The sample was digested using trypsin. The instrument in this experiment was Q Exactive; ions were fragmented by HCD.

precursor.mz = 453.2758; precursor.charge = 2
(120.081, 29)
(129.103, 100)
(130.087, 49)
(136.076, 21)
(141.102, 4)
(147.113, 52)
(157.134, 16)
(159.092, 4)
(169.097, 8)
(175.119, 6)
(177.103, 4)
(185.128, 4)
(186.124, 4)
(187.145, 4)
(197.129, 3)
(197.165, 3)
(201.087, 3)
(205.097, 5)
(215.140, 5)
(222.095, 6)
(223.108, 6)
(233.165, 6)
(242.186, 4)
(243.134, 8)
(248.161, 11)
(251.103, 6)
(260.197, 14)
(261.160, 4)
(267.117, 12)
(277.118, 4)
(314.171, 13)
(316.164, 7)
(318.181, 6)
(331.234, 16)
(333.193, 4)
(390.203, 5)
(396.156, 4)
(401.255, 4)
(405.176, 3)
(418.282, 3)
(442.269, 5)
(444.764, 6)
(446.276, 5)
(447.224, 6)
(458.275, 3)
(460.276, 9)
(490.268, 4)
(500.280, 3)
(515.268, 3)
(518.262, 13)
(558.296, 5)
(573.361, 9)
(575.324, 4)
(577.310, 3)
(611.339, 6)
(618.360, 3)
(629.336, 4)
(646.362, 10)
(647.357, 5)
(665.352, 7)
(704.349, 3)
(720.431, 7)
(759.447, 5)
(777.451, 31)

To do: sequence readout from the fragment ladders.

The precursor has m/z 453.2758 and charge 2+, which gives a neutral mass of 904.537 Da.

y-ion ladder, read starting at the C-terminus, from H2O plus a proton (19.018):
y1 147.113: +128.095 = K
y2 260.197: +113.084 = L/I
y3 331.234: +71.037 = A
y4 460.276: +129.042 = E
y5 573.361: +113.085 = L/I
y6 720.431: +147.070 = F
y7 777.451: +57.020 = G
Last y -> MH+ (whole peptide): 128.09 = K

b fragments, read from the N-terminus, starting with one proton (1.007):
b2 186.124: +185.117 = a gap that may be G + K (this step gives no order)
b3 333.193: +147.069 = F
b4 446.276: +113.083 = L/I
b5 575.324: +129.048 = E
b6 646.362: +71.038 = A
b7 759.447: +113.085 = L/I
Difference between MH+ less water and the last b ion: 128.09 = K

The spectrum matches KGFIEALK, whose calculated mass is 904.538 Da. Note that the steps do not separate L from I.

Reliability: very high, 99%
What each peak is: 147.11 y1, 260.20 y2, 331.23 y3, 460.28 y4, 573.36 y5, 720.43 y6, 777.45 y7, 186.12 b2, 333.19 b3, 446.28 b4, 575.32 b5, 646.36 b6, 759.45 b7, 129.10 y1-H2O, 130.09 y1-NH3, 242.19 y2-H2O, 442.27 y4-H2O, 169.10 b2-NH3, 316.16 b3-NH3, 558.30 b5-NH3, 629.34 b6-NH3, 418.28 a4, 618.36 a6, 444.76 prec-NH3++, 157.13 internal-AL-CO, 177.10 internal-GF-CO, 185.13 internal-AL, 201.09 internal-EA, 205.10 internal-GF, 215.14 internal-IE-CO, 233.17 internal-FI-CO, 243.13 internal-IE, 261.16 internal-FI, 314.17 internal-IEA, 318.18 internal-GFI, 390.20 internal-FIE, 447.22 internal-GFIE, 120.08 imm F